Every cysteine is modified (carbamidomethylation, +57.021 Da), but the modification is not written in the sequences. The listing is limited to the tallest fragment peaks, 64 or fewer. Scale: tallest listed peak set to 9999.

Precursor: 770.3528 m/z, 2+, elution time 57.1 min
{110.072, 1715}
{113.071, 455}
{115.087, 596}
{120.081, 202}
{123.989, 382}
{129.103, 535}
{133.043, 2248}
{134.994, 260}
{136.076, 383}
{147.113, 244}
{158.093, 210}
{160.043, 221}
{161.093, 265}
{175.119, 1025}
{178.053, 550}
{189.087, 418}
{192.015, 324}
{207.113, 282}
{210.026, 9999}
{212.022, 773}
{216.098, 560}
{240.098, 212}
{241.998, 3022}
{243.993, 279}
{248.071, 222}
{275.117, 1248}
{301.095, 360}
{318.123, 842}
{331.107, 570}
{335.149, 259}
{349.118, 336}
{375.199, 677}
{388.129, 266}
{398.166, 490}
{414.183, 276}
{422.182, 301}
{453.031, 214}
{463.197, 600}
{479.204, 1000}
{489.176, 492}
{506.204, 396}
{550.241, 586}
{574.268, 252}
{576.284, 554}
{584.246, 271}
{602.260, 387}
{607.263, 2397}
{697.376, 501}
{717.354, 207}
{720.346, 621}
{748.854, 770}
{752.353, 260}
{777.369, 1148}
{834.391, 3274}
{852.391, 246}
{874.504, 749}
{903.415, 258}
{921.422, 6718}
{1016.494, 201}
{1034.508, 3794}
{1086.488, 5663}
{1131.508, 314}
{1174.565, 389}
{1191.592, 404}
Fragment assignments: 133.043 = imm C(cam); 158.093 = y1-NH3+; 161.093 = a2+; 175.119 = y1+; 189.087 = b2+; 216.098 = internal AGS; 248.071 = internal SC; 318.123 = y2-NH3+; 331.107 = b3-H2O+; 335.149 = y2+; 349.118 = b3+; 422.182 = y3+; 479.204 = y4+; 489.176 = b4-NH3+; 506.204 = b4+; 550.241 = y5+; 602.260 = b5-NH3+; 607.263 = y6+; 720.346 = y7+; 777.369 = y8+; 834.391 = y9+; 903.415 = y10-H2O+; 921.422 = y10+; 1016.494 = y11-H2O+; 1034.508 = y11+; 1174.565 = y12-NH3+; 1191.592 = y12+
Match: TSCR(+0.98)LSGGLGAGSCR
ID confidence: 90%
Lower-ranked matches: none in contention
Modifications: citrullination on R4
Monoisotopic mass: 1538.6930 Da
Explained intensity: 46%
Source protein: Keratin, type I cytoskeletal 17 (KRT17, Q04695)
Species: Homo sapiens
Precursor neutral mass: 1538.691 Da

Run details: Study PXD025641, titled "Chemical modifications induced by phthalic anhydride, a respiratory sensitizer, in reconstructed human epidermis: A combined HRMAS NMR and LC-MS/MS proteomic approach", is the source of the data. Source organism: Homo sapiens. Recorded for this sample: material: reconstructed human epidermis. The peptides come from proteins digested with trypsin. Spectra from Q Exactive HF.